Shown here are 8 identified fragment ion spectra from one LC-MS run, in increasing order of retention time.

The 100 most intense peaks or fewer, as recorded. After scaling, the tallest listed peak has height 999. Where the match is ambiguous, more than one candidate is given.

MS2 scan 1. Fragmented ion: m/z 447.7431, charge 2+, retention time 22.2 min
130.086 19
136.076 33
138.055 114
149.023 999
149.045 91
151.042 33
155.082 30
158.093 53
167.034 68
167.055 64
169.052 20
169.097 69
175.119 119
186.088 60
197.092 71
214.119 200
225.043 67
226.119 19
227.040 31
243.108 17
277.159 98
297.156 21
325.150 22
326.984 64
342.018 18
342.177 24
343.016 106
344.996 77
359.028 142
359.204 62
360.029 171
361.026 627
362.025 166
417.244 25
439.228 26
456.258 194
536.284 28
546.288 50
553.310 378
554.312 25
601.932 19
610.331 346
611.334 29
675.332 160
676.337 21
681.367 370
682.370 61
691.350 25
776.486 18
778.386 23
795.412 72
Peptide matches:
#1 VNAGPPPSR [99%]
Annotated peaks:
| m/z | ion |
|---|---|
| 158.093 | y1-NH3+ |
| 175.119 | y1+ |
| 197.092 | b2-NH3+ |
| 214.119 | b2+ |
| 226.119 | int. AGP |
| 243.108 | int. NAG |
| 277.159 | y5++ |
| 297.156 | y6-NH3++ |
| 325.150 | b4-NH3+ |
| 342.177 | b4+ |
| 359.204 | y3+ |
| 439.228 | b5+ |
| 456.258 | y4+ |
| 536.284 | b6+ |
| 553.310 | y5+ |
| 554.312 | y5+ iso1 |
| 610.331 | y6+ |
| 611.334 | y6+ iso1 |
| 681.367 | y7+ |
| 682.370 | y7+ iso1 |
| 778.386 | y8-NH3+ |
| 795.412 | y8+ |

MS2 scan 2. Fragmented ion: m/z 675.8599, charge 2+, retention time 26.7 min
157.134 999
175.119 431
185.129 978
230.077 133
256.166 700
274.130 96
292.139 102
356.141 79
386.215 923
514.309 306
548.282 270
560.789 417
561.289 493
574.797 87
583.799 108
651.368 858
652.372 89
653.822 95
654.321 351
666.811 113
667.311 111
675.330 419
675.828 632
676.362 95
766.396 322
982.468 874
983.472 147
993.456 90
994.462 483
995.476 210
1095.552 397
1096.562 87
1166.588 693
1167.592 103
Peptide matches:
#1 AIALSEDHKPNR [99%]
Annotated peaks:
| m/z | ion |
|---|---|
| 157.134 | a2+ |
| 175.119 | y1+ |
| 185.129 | b2+ |
| 256.166 | b3+ |
| 386.215 | y3+ |
| 514.309 | y4+ |
| 548.282 | y9++ |
| 574.797 | y10-H2O++ |
| 583.799 | y10++ |
| 651.368 | y5+ |
| 652.372 | y5+ iso1 |
| 766.396 | y6+ |
| 982.468 | y8+ |
| 983.472 | y8+ iso1 |
| 1095.552 | y9+ |
| 1096.562 | y9+ iso1 |
| 1166.588 | y10+ |
| 1167.592 | y10+ iso1 |

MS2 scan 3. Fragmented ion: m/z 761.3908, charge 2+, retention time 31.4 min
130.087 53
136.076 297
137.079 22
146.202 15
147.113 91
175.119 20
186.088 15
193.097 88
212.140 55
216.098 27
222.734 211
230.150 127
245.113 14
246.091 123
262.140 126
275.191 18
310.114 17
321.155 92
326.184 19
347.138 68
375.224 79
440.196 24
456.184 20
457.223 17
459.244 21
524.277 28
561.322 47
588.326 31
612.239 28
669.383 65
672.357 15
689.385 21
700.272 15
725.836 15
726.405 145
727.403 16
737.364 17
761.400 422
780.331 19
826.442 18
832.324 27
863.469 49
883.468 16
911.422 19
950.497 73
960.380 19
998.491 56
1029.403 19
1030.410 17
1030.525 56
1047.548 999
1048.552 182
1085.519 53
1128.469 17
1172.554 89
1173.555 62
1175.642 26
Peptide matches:
#1 MNTKPSHGPIHFR [99%]
Annotated peaks:
| m/z | ion |
|---|---|
| 175.119 | y1+ |
| 212.140 | int. TK-H2O |
| 216.098 | int. NT |
| 230.150 | int. TK |
| 246.091 | b2+ |
| 321.155 | b6-H2O++ |
| 347.138 | b3+ |
| 457.223 | b4-H2O+ |
| 459.244 | y3+ |
| 524.277 | y9++ |
| 588.326 | y10++ |
| 669.383 | y5+ |
| 726.405 | y6+ |
| 727.403 | y6+ iso1 |
| 863.469 | y7+ |
| 950.497 | y8+ |
| 1030.525 | y9-NH3+ |
| 1047.548 | y9+ |
| 1048.552 | y9+ iso1 |
| 1175.642 | y10+ |
Looks chimeric with: AGGYSSDGHQSVLDK, charge 2, m/z 760.85; its peaks: y1+ 147.113, b3+ 186.088, y2+ 262.140, y3+ 375.224, y5+ 561.322, y6+ 689.385, y7+ 826.442, b9+ 832.324, y8+ 883.468, b10+ 960.380, y9+ 998.491, y10+ 1085.519, y11+ 1172.554

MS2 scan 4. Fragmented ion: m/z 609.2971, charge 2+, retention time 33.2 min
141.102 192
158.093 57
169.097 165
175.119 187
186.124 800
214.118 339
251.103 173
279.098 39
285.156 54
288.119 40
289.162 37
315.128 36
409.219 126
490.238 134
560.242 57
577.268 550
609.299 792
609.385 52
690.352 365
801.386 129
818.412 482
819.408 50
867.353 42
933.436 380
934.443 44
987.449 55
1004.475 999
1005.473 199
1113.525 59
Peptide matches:
#1 NVADQLSSNNR [99%]
Annotated peaks:
| m/z | ion |
|---|---|
| 158.093 | y1-NH3+ |
| 175.119 | y1+ |
| 186.124 | a2+ |
| 214.118 | b2+ |
| 285.156 | b3+ |
| 289.162 | y2+ |
| 315.128 | int. ADQ |
| 490.238 | y4+ |
| 560.242 | y5-NH3+ |
| 577.268 | y5+ |
| 609.299 | p++ |
| 690.352 | y6+ |
| 801.386 | y7-NH3+ |
| 818.412 | y7+ |
| 819.408 | y7+ iso1 |
| 933.436 | y8+ |
| 934.443 | y8+ iso1 |
| 987.449 | y9-NH3+ |
| 1004.475 | y9+ |
| 1005.473 | y9+ iso1 |

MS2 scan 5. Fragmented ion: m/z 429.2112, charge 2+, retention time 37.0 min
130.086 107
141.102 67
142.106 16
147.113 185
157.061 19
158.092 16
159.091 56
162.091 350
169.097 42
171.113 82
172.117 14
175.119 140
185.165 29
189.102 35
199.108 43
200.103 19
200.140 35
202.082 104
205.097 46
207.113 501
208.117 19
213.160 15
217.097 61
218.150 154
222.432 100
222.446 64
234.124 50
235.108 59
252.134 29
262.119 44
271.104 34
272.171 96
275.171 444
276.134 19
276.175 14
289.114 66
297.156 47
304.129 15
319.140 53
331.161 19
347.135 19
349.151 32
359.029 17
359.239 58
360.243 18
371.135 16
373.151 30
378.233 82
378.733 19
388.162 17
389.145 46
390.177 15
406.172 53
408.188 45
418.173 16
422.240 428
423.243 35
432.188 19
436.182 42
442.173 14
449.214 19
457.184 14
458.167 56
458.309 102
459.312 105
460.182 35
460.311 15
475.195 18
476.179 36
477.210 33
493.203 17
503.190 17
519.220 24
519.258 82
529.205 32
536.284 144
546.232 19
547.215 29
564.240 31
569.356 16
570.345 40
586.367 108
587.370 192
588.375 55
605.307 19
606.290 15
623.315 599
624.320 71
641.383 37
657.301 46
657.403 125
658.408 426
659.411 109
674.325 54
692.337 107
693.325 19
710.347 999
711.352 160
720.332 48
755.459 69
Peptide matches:
#1 FSSNFGAK [99%]
Annotated peaks:
| m/z | ion |
|---|---|
| 130.086 | y1-NH3+ |
| 147.113 | y1+ |
| 200.140 | y2-H2O+ |
| 202.082 | int. SN |
| 205.097 | int. FG |
| 207.113 | a2+ |
| 208.117 | a2+ iso1 |
| 217.097 | b2-H2O+ |
| 218.150 | y2+ |
| 234.124 | int. NF-CO |
| 235.108 | b2+ |
| 262.119 | int. NF |
| 271.104 | int. SSN-H2O |
| 275.171 | y3+ |
| 276.134 | int. FGA |
| 276.175 | y3+ iso1 |
| 289.114 | int. SSN |
| 304.129 | b3-H2O+ |
| 319.140 | int. NFG |
| 349.151 | int. SNF |
| 390.177 | int. NFGA |
| 406.172 | int. SNFG |
| 408.188 | a4+ |
| 418.173 | b4-H2O+ |
| 422.240 | y4+ |
| 423.243 | y4+ iso1 |
| 436.182 | b4+ |
| 519.258 | y5-NH3+ |
| 536.284 | y5+ |
| 605.307 | y6-H2O+ |
| 606.290 | y6-NH3+ |
| 623.315 | y6+ |
| 624.320 | y6+ iso1 |
| 692.337 | y7-H2O+ |
| 693.325 | y7-NH3+ |
| 710.347 | y7+ |
| 711.352 | y7+ iso1 |
Looks chimeric with: TPAQVALR, charge 2, m/z 428.26; its peaks: y1+ 175.119, b2+ 199.108, y3+ 359.239, y4+ 458.309, y5+ 586.367, y6+ 657.403

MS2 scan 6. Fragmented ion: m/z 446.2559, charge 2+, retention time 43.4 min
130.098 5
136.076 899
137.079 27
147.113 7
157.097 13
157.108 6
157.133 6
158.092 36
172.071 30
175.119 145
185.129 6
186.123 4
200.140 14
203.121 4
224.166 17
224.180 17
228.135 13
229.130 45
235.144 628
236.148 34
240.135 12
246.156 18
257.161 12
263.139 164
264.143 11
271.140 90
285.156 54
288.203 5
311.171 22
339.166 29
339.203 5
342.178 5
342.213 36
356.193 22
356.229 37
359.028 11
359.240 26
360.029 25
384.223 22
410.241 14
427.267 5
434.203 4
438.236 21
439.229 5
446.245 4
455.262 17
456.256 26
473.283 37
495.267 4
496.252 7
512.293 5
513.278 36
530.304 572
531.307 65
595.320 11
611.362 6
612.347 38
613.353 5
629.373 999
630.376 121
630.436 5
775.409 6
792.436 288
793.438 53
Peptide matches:
#1 VYVGNLAR [99%]
Annotated peaks:
| m/z | ion |
|---|---|
| 136.076 | immonium Y |
| 137.079 | immonium Y iso1 |
| 157.097 | int. VG |
| 157.108 | y1-H2O+ |
| 157.133 | int. LA-CO |
| 158.092 | y1-NH3+ |
| 172.071 | int. GN |
| 175.119 | y1+ |
| 185.129 | int. LA |
| 200.140 | int. NL-CO |
| 228.135 | int. NL |
| 229.130 | y2-NH3+ |
| 235.144 | a2+ |
| 236.148 | a2+ iso1 |
| 246.156 | y2+ |
| 263.139 | b2+ |
| 264.143 | b2+ iso1 |
| 271.140 | int. VGN |
| 285.156 | int. GNL |
| 342.213 | y3-NH3+ |
| 356.193 | int. GNLA |
| 359.240 | y3+ |
| 384.223 | int. VGNL |
| 434.203 | int. YVGN |
| 456.256 | y4-NH3+ |
| 473.283 | y4+ |
| 513.278 | y5-NH3+ |
| 530.304 | y5+ |
| 531.307 | y5+ iso1 |
| 612.347 | y6-NH3+ |
| 613.353 | y6-NH3+ iso1 |
| 629.373 | y6+ |
| 630.376 | y6+ iso1 |
| 775.409 | y7-NH3+ |
| 792.436 | y7+ |
| 793.438 | y7+ iso1 |

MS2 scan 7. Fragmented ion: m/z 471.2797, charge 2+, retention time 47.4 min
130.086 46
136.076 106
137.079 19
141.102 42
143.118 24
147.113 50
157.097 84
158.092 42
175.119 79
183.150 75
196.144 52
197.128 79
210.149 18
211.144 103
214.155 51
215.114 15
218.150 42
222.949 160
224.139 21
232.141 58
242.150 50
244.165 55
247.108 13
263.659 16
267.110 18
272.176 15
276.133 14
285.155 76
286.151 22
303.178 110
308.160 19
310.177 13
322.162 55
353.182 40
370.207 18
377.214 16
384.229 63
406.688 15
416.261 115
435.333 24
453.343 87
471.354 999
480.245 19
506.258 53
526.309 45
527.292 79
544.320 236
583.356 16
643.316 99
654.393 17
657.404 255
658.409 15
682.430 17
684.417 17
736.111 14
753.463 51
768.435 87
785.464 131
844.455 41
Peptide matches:
#1 GVQIQIAGR [99%]
Annotated peaks:
| m/z | ion |
|---|---|
| 157.097 | b2+ |
| 158.092 | y1-NH3+ |
| 175.119 | y1+ |
| 214.155 | int. QI-CO |
| 215.114 | y2-NH3+ |
| 232.141 | y2+ |
| 242.150 | int. QI |
| 285.155 | b3+ |
| 286.151 | y3-NH3+ |
| 303.178 | y3+ |
| 370.207 | int. QIQ |
| 416.261 | y4+ |
| 527.292 | y5-NH3+ |
| 544.320 | y5+ |
| 657.404 | y6+ |
| 658.409 | y6+ iso1 |
| 768.435 | y7-NH3+ |
| 785.464 | y7+ |

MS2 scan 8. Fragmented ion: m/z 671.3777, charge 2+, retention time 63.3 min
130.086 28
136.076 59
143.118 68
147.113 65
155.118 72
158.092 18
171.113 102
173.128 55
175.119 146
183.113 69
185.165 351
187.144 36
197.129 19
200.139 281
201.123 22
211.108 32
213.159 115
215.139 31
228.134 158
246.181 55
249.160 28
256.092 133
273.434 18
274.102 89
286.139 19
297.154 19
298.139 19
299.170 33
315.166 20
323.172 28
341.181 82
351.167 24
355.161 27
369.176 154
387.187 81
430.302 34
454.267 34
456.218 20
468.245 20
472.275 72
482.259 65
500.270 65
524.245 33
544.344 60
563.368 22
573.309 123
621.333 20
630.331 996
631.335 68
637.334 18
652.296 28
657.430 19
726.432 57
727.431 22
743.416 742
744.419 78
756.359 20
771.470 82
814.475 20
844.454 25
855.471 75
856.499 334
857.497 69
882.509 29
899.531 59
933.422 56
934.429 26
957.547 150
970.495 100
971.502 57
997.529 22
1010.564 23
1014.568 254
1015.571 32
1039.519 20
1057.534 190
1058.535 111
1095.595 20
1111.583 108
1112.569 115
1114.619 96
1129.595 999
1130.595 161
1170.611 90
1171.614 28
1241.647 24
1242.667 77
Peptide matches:
#1 NLSQQNLNALVK [90%]
Annotated peaks:
| m/z | ion |
|---|---|
| 130.086 | y1-NH3+ |
| 147.113 | y1+ |
| 200.139 | a2+ |
| 211.108 | b2-NH3+ |
| 228.134 | b2+ |
| 246.181 | y2+ |
| 297.154 | b3-H2O+ |
| 298.139 | b3-NH3+ |
| 315.166 | b3+ |
| 430.302 | y4+ |
| 544.344 | y5+ |
| 657.430 | y6+ |
| 771.470 | y7+ |
| 882.509 | y8-NH3+ |
| 899.531 | y8+ |
| 1010.564 | y9-NH3+ |
| 1114.619 | y10+ |

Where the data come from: The material is from Cajanus cajan. Leaf protein extraction, FASP digestion with trypsin, C18 stage-tip cleanup, LC-MS/MS on Q Exactive HF. Conditions of this sample: material: leaf. Protease used: trypsin. Acquired on Q Exactive HF.